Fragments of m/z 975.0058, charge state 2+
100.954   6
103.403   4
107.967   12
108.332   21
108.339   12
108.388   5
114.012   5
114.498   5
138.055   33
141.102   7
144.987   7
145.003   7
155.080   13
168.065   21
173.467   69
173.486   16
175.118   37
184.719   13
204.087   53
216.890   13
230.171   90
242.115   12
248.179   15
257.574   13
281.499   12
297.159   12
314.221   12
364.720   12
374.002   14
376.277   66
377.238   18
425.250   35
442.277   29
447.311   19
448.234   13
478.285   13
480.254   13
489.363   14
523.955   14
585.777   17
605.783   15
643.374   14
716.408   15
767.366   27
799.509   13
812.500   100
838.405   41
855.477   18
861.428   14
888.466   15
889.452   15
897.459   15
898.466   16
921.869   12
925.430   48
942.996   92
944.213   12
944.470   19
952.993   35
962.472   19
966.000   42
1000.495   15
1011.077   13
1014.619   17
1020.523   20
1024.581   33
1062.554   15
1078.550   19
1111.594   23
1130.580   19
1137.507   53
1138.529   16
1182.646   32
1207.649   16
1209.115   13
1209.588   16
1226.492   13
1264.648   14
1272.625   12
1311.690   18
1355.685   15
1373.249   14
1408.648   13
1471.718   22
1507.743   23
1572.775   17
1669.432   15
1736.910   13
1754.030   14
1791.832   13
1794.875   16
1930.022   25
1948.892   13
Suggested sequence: [+229.1629]-FTC[+57.0215]EASPDLTGVPGLR
Confidence: 99%
PTMs: a TMT 6/10/11-plex tag on the N-terminus and carbamidomethylation on C3; Calculated monoisotopic mass: 1947.9927 Da; Precursor mass error: +2.2 ppm; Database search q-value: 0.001; Neutral mass: 1947.997 Da; Residues the ladder does not order: P7-D8, L9-G11, P13-L15
Annotation: 812.500 = y8 | 230.171 = cleaved tag | 1137.507 = b8 | 925.430 = b6 | 966.000 = precursor-H2O++ | 838.405 = b5 | 175.118 = y1 | 425.250 = y4-NH3 | 1024.581 = y10 | 1182.646 = y12 | 442.277 = y4 | 767.366 = b4 | 1507.743 = b12 | 1471.718 = y14 | 377.238 = b1 | 1311.690 = y13 | 1572.775 = y15 | 478.285 = b2 | 1408.648 = b11

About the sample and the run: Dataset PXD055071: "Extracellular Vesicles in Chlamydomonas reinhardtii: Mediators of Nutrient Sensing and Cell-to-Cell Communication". The sample is from Chlamydomonas reinhardtii. Conditions of this sample: material: extracellular vesicles from culture medium. Digestion protease: trypsin. Data were collected with HCD fragmentation on Orbitrap Fusion.